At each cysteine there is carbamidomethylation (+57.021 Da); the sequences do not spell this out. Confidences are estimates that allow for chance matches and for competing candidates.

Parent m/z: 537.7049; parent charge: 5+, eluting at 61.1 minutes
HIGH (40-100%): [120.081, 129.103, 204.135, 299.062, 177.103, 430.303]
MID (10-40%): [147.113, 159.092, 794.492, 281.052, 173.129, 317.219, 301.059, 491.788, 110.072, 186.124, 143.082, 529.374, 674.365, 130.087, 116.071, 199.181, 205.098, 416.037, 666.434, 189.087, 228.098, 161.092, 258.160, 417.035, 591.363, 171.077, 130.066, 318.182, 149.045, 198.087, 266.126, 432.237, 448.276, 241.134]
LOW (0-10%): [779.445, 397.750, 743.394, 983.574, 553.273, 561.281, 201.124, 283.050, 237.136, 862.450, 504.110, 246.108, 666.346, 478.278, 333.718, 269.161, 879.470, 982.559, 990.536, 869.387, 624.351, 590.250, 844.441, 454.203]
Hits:
1. FQRELSTKWVLNTVSTGAHVLLGK: 99%
Molecular formula: C122H198N34O34
Theoretical neutral mass: 2683.4810 Da
Mass error: +2.7 ppm
Share of listed intensity explained: 61%
Taxon: Homo sapiens
Observed mass: 2683.488 Da
Peak identities:
Imm-H	110.072
Imm-F	120.081
y1-H2O	129.103
y1-NH3	130.087
y1	147.113
Imm-W	159.092
internal-ST-CO	161.092
internal-ST-H2O	171.077
internal-LS-CO	173.129
y2-H2O	186.124
internal-ST	189.087
internal-LS	201.124
y2	204.135
internal-STG-H2O	228.098
internal-HV	237.136
internal-STG	246.108
internal-GAH	266.126
y3	317.219
y6^2+	333.718
y8^2+	397.750
y4	430.303
b3	432.237
y9^2+	448.276
y10^2+	491.788
y5	529.374
b4	561.281
y6	666.434
b5	674.365
b6-H2O	743.394
y8	794.492
b7-H2O	844.441
b7	862.450
b8	990.536

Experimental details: The biological material was derived from Homo sapiens. Proteolysis was carried out with trypsin. Method used for fragmentation: HCD.